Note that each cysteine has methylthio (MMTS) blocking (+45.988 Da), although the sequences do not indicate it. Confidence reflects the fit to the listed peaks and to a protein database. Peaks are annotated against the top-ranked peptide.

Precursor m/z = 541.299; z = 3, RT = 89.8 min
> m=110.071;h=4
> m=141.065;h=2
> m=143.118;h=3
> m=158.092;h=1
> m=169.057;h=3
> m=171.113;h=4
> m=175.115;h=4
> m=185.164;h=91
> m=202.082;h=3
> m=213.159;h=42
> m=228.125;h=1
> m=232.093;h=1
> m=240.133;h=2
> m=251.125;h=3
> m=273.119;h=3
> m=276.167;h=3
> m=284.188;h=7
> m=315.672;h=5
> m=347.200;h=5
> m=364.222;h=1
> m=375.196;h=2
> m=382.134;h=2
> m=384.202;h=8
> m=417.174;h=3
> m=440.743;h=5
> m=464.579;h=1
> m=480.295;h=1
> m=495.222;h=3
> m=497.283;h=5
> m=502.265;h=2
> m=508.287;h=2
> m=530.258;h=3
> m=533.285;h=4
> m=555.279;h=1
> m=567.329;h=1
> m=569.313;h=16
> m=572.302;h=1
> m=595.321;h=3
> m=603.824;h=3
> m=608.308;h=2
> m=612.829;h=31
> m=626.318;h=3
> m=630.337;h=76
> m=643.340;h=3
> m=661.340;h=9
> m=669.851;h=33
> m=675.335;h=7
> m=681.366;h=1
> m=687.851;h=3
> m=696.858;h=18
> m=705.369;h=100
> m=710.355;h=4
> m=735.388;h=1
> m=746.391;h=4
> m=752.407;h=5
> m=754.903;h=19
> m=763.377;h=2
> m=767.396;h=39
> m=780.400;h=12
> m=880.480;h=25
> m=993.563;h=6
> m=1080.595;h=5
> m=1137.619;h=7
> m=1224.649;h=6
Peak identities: 110.071 = immonium H, 143.118 = internal-VA-CO, 158.092 = y1-NH3, 171.113 = internal-VA, 185.164 = a2, 202.082 = internal-NS, 213.159 = b2, 232.093 = internal-SGS, 273.119 = internal-ANS, 276.167 = y2, 315.672 = y5++, 347.200 = y3, 375.196 = y6-H2O++, 384.202 = y6++, 440.743 = y7++, 497.283 = y8++, 533.285 = y4, 569.313 = y10++, 603.824 = y11-H2O++, 612.829 = y11++, 630.337 = y5, 661.340 = y12-NH3++, 669.851 = y12++, 696.858 = y13-NH3++, 705.369 = y13++, 746.391 = y14-NH3++, 754.903 = y14++, 767.396 = y6, 880.480 = y7, 993.563 = y8, 1080.595 = y9, 1137.619 = y10, 1224.649 = y11
Putative peptide: IVANSGSILHPWATR [near certain]
Modified residues: none
Calculated monoisotopic mass: 1620.8736 Da
Intensity explained: 87%
Backbone bonds with an ion: 13 of 14
Taxon: Heligmosomoides polygyrus
Residues whose order the peaks leave open: T14-R15

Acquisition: Sample: Heligmosomoides polygyrus bakeri. Conditions of this sample: material: excretory-secretory products; time: L4 stage (6 days post infection). Digestion enzyme: trypsin. The mass spectrometer was LTQ Orbitrap Elite.